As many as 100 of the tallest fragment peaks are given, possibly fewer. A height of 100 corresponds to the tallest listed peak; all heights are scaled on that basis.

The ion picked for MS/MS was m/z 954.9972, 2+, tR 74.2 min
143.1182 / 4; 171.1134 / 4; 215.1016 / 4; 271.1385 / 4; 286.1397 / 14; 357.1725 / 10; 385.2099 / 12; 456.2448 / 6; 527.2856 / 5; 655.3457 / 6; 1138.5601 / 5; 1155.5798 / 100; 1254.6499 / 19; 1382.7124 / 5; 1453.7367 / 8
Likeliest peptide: AVDVAAQVPIGTTSNYFR
Posterior probability: 90%
Chemical formula: C85H133N23O27
Precursor mass error: +3.0 ppm
Bonds covered: 7 of 17
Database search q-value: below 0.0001
Order not shown by the fragments: A1-V2, P9-R18
Identified fragments: {"143.1182": "a2", "171.1134": "b2", "215.1016": "int(VD)", "271.1385": "int(AAQ)", "286.1397": "b3", "385.2099": "b4", "456.2448": "b5", "527.2856": "b6", "655.3457": "b7", "1138.5601": "y10-NH3", "1155.5798": "y10", "1254.6499": "y11", "1382.7124": "y12", "1453.7367": "y13"}

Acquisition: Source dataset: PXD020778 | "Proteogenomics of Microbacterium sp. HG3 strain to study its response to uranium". The material is from Microbacterium sp. Recorded for this sample: strain: HG3. Cleaved with trypsin. The instrument used was Q Exactive HF.